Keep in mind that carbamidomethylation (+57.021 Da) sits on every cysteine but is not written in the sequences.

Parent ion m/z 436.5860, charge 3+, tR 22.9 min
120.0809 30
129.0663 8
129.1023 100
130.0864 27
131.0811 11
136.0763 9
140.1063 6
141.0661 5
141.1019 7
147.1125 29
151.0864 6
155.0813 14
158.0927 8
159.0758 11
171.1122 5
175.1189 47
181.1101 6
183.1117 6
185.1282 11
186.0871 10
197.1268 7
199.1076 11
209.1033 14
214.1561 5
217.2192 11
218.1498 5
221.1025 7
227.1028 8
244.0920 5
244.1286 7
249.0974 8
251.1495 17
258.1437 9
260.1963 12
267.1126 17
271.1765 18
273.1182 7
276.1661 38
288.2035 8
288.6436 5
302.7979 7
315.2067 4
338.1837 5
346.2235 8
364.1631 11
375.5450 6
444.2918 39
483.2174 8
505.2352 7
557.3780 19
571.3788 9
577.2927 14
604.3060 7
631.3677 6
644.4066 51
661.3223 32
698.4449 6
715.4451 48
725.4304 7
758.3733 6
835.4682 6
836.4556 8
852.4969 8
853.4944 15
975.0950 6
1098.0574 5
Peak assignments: y1 +R at 175.1189 | y2 +L at 288.2035 | y4 +GV at 444.2918 | y5 +L at 557.3780 | y6 +S at 644.4066 | y7 +A at 715.4451 | y8 +H at 852.4969 | y1-NH3 at 158.0927 | y2-NH3 at 271.1765 | y8-NH3 at 835.4682 | b5-NH3++ at 288.6436 | int(SLG) at 258.1437 | int(PEH) at 364.1631
Peptide candidates: {"KTPEHASLGVLR": "very high, 99%"}
Molecular formula: C57H98N18O17
Error: +0.3 ppm
Matched intensity: 30%
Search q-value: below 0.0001
From protein: N-acetylmuramoyl-L-alanine amidase (amiB, B4F202)
Organism: Proteus mirabilis
Further peaks fit a co-eluting peptide: LPGVNDTR/2 at m/z 436.24, with y2 at 276.1661 | y4 at 505.2352 | y5 at 604.3060 | y6 at 661.3223 | y7 at 758.3733

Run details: The study's record names Candida albicans and Proteus mirabilis HI4320. Conditions of this sample: strain: HI4320; medium: KBM cell culture medium; treatment: none (unconditioned medium); time: 5 h. The proteins were cleaved with trypsin. The mass spectrometer was Q Exactive HF.